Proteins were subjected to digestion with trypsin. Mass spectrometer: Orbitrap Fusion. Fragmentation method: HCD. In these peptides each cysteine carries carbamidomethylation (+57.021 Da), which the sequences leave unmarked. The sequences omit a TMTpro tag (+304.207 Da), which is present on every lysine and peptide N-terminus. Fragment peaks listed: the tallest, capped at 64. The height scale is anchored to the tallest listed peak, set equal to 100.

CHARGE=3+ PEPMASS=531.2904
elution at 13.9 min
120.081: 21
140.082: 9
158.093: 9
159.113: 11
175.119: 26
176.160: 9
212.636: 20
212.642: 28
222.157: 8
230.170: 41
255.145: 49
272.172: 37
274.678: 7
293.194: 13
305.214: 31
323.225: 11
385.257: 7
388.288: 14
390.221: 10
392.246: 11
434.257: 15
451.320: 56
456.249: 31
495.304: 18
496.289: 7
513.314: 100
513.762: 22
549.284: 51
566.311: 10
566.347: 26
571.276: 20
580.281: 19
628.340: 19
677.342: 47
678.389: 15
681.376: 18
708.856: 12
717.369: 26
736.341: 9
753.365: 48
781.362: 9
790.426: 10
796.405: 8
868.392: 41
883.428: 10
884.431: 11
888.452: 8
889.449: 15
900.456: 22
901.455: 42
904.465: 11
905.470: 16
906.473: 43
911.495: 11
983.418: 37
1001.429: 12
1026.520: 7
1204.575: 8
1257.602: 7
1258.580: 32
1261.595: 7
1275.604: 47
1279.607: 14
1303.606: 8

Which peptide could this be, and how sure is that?
  SRFTDDDK [firm]

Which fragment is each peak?
- imm F, 120.081
- b2++, 274.678
- tag ion, 305.214
- b4-NH3++, 390.221
- b1, 392.246
- y1, 451.320
- b5++, 456.249
- b6++, 513.762
- y2, 566.347
- b7++, 571.276
- b3-NH3, 678.389
- y3, 681.376
- y4, 796.405
- b5, 911.495
- b6, 1026.520